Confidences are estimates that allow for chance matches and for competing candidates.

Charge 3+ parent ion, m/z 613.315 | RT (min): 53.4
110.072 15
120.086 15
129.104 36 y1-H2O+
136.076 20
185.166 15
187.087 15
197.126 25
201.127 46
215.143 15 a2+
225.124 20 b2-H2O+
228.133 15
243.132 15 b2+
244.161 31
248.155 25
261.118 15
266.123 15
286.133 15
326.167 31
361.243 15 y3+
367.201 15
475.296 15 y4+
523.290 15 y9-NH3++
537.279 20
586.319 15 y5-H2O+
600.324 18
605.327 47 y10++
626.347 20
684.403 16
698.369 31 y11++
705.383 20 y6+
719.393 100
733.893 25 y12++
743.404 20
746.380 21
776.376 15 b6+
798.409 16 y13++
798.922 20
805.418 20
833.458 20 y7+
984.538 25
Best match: ELEAWFQTKTENLTK
Probability: 99%
Chemical formula: C83H128N20O27; Calculated monoisotopic mass: 1836.9258 Da; Explained intensity: 35%; Backbone bonds with an ion: 9 of 14; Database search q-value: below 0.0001; Residues the ladder does not order: E1-L2, Q7-T8, T10-E11, L13-K15

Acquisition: Sample organism: Cyprinus carpio. Recorded for this sample: material: skin mucus; treatment: Ichthyophthirius multifiliis exposure by cohabitation; time: 9 days post-exposure; group: exposed 9 days. Protease for the digest: trypsin. Recorded on TripleTOF 5600.